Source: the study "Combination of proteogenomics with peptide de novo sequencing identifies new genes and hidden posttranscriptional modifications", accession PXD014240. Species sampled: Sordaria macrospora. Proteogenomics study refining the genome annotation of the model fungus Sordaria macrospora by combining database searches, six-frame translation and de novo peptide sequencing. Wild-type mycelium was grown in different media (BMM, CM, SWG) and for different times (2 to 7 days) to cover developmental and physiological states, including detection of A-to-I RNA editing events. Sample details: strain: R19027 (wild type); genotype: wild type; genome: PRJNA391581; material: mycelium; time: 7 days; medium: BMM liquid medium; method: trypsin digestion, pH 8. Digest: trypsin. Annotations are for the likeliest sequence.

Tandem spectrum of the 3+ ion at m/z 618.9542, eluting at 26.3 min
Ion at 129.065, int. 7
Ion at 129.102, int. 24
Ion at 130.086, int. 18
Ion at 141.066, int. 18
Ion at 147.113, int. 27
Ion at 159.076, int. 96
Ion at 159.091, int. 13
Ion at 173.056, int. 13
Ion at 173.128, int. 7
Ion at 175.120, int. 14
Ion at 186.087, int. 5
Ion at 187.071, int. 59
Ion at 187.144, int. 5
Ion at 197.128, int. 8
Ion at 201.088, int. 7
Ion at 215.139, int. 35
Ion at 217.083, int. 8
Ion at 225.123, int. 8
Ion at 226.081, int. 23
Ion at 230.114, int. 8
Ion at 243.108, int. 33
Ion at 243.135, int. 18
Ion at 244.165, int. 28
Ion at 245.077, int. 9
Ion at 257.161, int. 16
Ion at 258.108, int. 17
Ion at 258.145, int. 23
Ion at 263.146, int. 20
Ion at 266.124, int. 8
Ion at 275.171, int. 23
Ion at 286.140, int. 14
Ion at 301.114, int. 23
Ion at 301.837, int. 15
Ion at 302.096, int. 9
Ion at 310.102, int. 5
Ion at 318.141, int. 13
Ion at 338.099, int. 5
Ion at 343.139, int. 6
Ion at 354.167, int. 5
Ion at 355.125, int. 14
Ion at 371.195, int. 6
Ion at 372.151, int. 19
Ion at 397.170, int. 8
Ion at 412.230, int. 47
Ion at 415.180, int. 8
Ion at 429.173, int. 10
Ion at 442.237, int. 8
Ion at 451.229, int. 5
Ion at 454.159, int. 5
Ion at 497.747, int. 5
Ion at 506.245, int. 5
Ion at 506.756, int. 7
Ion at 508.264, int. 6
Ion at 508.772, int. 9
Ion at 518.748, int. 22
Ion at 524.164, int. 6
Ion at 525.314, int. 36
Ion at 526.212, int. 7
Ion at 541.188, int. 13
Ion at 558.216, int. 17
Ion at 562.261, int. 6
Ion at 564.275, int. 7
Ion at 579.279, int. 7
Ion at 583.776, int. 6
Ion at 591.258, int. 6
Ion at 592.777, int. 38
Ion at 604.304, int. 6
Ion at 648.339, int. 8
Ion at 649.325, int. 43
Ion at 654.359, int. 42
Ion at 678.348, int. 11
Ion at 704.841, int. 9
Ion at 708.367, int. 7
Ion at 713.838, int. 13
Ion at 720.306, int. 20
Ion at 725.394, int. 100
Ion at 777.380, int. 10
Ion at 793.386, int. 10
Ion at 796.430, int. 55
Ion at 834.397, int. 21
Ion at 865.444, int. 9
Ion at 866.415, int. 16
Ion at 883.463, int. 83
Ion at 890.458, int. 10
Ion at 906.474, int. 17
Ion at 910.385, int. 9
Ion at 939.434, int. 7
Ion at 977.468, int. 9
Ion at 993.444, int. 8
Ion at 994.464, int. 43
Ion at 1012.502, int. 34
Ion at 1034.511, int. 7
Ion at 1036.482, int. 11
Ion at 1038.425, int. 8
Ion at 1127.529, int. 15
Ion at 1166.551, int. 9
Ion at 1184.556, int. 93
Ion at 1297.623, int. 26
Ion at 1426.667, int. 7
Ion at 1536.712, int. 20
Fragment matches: {"129.102": "y1-H2O", "130.086": "y1-NH3", "147.113": "y1", "159.076": "a2", "173.056": "int GD", "186.087": "int AN", "187.071": "b2", "201.088": "int AE", "215.139": "int EL-CO", "217.083": "int ES", "225.123": "int EL-H2O", "230.114": "int SAA", "243.108": "int NQ", "243.135": "int EL", "245.077": "int DE", "257.161": "y2-H2O", "258.108": "int QE", "258.145": "y2-NH3", "266.124": "int HQ", "275.171": "y2", "286.140": "int LGD", "301.114": "b3", "302.096": "int GDE", "371.195": "int QEL", "372.151": "int NQE", "412.230": "y3", "415.180": "int ELGD", "429.173": "b4", "442.237": "y8++", "451.229": "int AELH", "497.747": "y9-H2O++", "506.756": "y9++", "525.314": "y4", "541.188": "b5-NH3", "558.216": "b5", "564.275": "y10++", "583.776": "y11-H2O++", "592.777": "y11++", "649.325": "y12++", "654.359": "y5", "704.841": "y13-H2O++", "708.367": "y6-NH3", "713.838": "y13++", "725.394": "y6", "796.430": "y7", "865.444": "y8-H2O", "883.463": "y8", "1012.502": "y9", "1127.529": "y10", "1166.551": "y11-H2O", "1184.556": "y11", "1426.667": "y13"}
Proposed sequence: DANQELGDESAAELHQK, almost certain
Mass error: +0.9 ppm
Bonds covered: 15 of 16
From protein: D-arabinitol 2-dehydrogenase (SMACR_06320, A0A8S8ZYX7)
Position in protein: 147-163
Taxon: Sordaria macrospora
Observed mass: 1853.841 Da
Specificity: one end was not made by the enzyme
Order not shown by the fragments: D1-A2